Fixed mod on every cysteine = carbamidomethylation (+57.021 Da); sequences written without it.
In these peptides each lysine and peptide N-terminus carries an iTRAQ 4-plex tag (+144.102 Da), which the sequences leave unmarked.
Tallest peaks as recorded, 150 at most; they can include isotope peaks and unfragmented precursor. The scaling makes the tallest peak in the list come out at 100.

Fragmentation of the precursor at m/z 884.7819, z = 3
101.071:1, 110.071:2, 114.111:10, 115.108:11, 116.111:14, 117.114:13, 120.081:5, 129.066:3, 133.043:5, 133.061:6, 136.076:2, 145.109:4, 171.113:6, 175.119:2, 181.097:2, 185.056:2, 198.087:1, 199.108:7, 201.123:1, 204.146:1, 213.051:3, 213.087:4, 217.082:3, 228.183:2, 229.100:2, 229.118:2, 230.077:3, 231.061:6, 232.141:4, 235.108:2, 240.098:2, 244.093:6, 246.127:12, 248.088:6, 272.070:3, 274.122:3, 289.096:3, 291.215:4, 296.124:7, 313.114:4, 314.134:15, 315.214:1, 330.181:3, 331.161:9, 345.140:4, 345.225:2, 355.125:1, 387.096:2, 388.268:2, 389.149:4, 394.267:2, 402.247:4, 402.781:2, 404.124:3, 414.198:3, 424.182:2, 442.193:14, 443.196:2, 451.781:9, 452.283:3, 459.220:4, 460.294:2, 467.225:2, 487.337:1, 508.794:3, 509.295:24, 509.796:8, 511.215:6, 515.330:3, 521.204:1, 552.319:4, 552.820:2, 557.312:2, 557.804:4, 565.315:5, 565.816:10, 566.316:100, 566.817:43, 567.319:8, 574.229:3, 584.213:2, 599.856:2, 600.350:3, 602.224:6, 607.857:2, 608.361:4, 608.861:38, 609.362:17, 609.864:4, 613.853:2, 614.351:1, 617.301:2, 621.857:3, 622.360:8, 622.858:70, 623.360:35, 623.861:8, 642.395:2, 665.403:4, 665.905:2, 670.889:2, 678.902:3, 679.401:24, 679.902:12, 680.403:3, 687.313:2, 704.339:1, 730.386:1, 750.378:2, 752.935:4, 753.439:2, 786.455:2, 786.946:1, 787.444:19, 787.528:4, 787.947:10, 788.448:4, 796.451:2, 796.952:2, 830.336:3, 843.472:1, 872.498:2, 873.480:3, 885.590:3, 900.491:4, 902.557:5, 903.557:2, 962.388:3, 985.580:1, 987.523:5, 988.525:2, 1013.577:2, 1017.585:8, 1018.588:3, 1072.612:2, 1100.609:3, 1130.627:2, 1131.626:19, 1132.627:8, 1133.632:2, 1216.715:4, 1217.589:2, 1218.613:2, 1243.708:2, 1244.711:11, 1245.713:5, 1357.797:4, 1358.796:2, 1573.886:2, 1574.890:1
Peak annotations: 133.061 (y1 +N), 248.088 (y2 +D), 521.204 (y4 +CI), 962.388 (y8), 232.141 (b1 +S), 345.225 (b2 +L), 402.247 (b3 +G), 515.330 (b4 +L), 787.528 (b5 +K), 394.267 (b5(2+)), 902.557 (b6 +D), 451.781 (b6(2+)), 1017.585 (b7 +D), 509.295 (b7(2+)), 1131.626 (b8 +N), 566.316 (b8(2+)), 1244.711 (b9 +I), 622.858 (b9(2+)), 1357.797 (b10 +I), 679.401 (b10(2+)), 752.935 (b11(2+) +F), 796.451 (b12(2+) +S), 230.077 (y2-18), 231.061 (y2-17), 557.312 (b8-18(2+)), 557.804 (b8-17(2+)), 613.853 (b9-18(2+)), 670.889 (b10-17(2+)), 1573.886 (b12-18), 787.444 (b12-18(2+)), 204.146 (a1), 487.337 (a4), 1216.715 (a9), 171.113 (int(LG)), 181.097 (int(PT-18)), 199.108 (int(PT)), 201.123 (int(ID-28)), 217.082 (int(TD)), 229.118 (int(ID)), 235.108 (int(FS)), 244.093 (int(DQ)), 246.127 (int(CI-28)), 274.122 (int(CI)), 289.096 (int(QC)), 296.124 (int(PTD-18)), 314.134 (int(PTD)), 345.140 (int(TDQ)), 389.149 (int(CID)), 404.124 (int(DQC)), 442.193 (int(PTDQ)), 602.224 (int(PTDQC)), 617.301 (int(KDDN)), 101.071 (imm Q), 120.081 (imm F), 133.043 (imm C(cam)), 145.109 (whole tag), 114.111 (tag reporter), 115.108 (tag reporter), 116.111 (tag reporter), 117.114 (tag reporter), 443.196 (int(PTDQ) isotope), 452.283 (b6(2+) isotope), 509.796 (b7(2+) isotope), 566.817 (b8(2+) isotope), 567.319 (b8(2+) 2nd isotope), 614.351 (b9-18(2+) isotope), 623.360 (b9(2+) isotope), 623.861 (b9(2+) 2nd isotope), 679.902 (b10(2+) isotope), 680.403 (b10(2+) 2nd isotope), 753.439 (b11(2+) isotope), 787.947 (b12-18(2+) isotope), 788.448 (b12-18(2+) 2nd isotope), 796.952 (b12(2+) isotope), 903.557 (b6 isotope), 1018.588 (b7 isotope), 1132.627 (b8 isotope), 1133.632 (b8 2nd isotope), 1245.713 (b9 isotope), 1358.796 (b10 isotope), 1574.890 (b12-18 isotope)
Interpretation: SLGLKDDNIIFSVPTDQCIDN
Estimated probability: 0.99
Competing matches: none found
Precursor mass error: -4.4 ppm
Explained intensity: 74%
From protein: Neutrophil gelatinase-associated lipocalin (Lcn2, P11672)
Position in protein: 180-200
Precursor neutral mass: 2651.324 Da
Order taken from the database: P14-Q17, C18-I19

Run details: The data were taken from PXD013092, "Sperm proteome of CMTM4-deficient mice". Sample from Mus musculus. Recorded for this sample: material: sperm; itraq mix: Cmtm4 knockout and wild type. For digestion, trypsin was used. MS/MS acquired on Q Exactive.